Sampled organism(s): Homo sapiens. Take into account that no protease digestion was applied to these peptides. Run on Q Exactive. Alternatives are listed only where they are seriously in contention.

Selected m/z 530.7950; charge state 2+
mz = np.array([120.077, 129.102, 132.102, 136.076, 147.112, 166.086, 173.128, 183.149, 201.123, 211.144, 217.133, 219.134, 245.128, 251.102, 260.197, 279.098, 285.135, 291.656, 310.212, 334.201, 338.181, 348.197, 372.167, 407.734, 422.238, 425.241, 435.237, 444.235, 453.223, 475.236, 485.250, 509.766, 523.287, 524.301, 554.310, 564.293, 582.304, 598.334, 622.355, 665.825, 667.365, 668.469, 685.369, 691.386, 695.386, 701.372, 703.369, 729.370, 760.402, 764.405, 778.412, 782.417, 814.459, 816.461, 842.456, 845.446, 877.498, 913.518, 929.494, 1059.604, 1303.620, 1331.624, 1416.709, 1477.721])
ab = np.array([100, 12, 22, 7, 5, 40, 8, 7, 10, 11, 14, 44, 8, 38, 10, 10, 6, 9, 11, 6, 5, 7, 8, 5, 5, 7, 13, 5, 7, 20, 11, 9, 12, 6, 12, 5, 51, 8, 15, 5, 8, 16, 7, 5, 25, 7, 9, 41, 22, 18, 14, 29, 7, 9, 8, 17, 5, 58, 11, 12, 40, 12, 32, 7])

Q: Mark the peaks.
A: [(132.102, "y1 +L"), (219.134, "y2 +S"), (703.369, "y6"), (816.461, "y7 +L"), (913.518, "y8 +P"), (245.128, "b2 +FP"), (582.304, "b5 +LSH"), (291.656, "b5^2"), (729.370, "b6 +F"), (842.456, "b7 +L"), (929.494, "b8 +S"), (201.123, "y2-18"), (598.334, "y5-18"), (685.369, "y6-18"), (564.293, "b5-18"), (217.133, "a2"), (554.310, "a5"), (701.372, "a6"), (814.459, "a7"), (338.181, "int. LSH"), (372.167, "int. SHF"), (435.237, "int. PLSH"), (485.250, "int. LSHF"), (695.386, "int. PLSHFL")]

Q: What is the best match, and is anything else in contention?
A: FPLSHFLSL (99%)

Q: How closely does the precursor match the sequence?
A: The computed m/z is 530.7949; the error is therefore +0.1 ppm.